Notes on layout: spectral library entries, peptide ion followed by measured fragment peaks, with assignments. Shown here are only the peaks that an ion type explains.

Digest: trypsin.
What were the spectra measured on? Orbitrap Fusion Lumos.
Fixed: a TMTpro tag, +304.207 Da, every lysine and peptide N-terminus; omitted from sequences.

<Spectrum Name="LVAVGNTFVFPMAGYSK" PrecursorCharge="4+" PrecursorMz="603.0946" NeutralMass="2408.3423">
<mz>588.40 687.47 538.35 120.08 451.32 744.50 517.37 418.30 858.53 941.58 758.44 136.08 229.10 959.59 390.30 305.21 300.14 829.48 357.16 255.11 960.51 273.12 245.13</mz>
<intensity>1.00 0.66 0.52 0.45 0.44 0.43 0.41 0.39 0.29 0.27 0.24 0.22 0.15 0.13 0.10 0.10 0.09 0.09 0.09 0.08 0.07 0.07 0.07</intensity>
<ann>"b3" "b4" "y2" "immonium F" "y1" "b5" "b2" "b1" "b6" "b7-H2O" "y4" "immonium Y" "PM internal" "b7" "a1" "intact tag" "PMA internal" "y5" "PMAG internal" "GNT-H2O internal" "y6" "GNT internal" "FP internal"</ann>
</Spectrum>
Certainty: firm

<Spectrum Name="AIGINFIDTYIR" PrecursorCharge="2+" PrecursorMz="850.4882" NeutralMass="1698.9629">
<mz>552.31 376.25 1211.64 1324.72 773.48 489.34 1148.66 546.36 920.55 659.44 175.12 1041.53 348.26 1395.76 271.18 305.21 927.49 451.27 667.34 1033.64 1024.51 461.34 631.45 1154.62 780.42 892.56 650.31 535.29 841.98 1249.71 841.49 1231.70 288.20 434.24 432.22 265.12 375.20 534.30 237.12 262.12 1412.78</mz>
<intensity>1.00 0.43 0.29 0.26 0.20 0.18 0.16 0.16 0.15 0.14 0.14 0.10 0.10 0.08 0.07 0.06 0.06 0.06 0.06 0.06 0.05 0.04 0.04 0.04 0.04 0.04 0.04 0.03 0.03 0.03 0.03 0.03 0.03 0.03 0.02 0.02 0.02 0.02 0.02 0.02 0.02</intensity>
<ann>"y4" "b1" "y10" "y11" "b5" "b2" "b8" "b3" "b6" "b4" "y1" "y8" "a1" "b10-NH3" "y2-NH3" "intact tag" "y7" "y3" "y5" "b7" "y8-NH3" "a2" "a4" "y9" "y6" "a6" "y5-NH3" "y4-NH3" "parent-NH3(2+)" "b9" "parent-H2O(2+)" "b9-H2O" "y2" "y3-NH3" "GINF internal" "TY internal" "INF internal" "y4-H2O" "TY-CO internal" "NF internal" "b10"</ann>
</Spectrum>
Certainty: firm

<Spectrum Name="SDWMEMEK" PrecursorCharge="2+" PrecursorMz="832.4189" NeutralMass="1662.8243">
<mz>507.27 953.44 451.32 824.39 1157.57 711.40 693.35 1084.48 840.45 1213.52 580.36 971.49 305.21 392.25 823.41 1272.58 665.36 1056.48 925.44 796.40 822.43 1185.52 562.19</mz>
<intensity>1.00 0.70 0.64 0.53 0.52 0.50 0.46 0.43 0.40 0.36 0.35 0.31 0.28 0.26 0.21 0.14 0.13 0.07 0.07 0.07 0.06 0.06 0.05</intensity>
<ann>"b2" "b5" "y1" "b4" "y6" "y3" "b3" "b6" "y4" "b7" "y2" "y5" "intact tag" "b1" "parent-H2O(2+)" "y7" "a3" "a6" "a5" "a4" "y4-H2O" "a7" "DWME internal"</ann>
</Spectrum>
Certainty: firm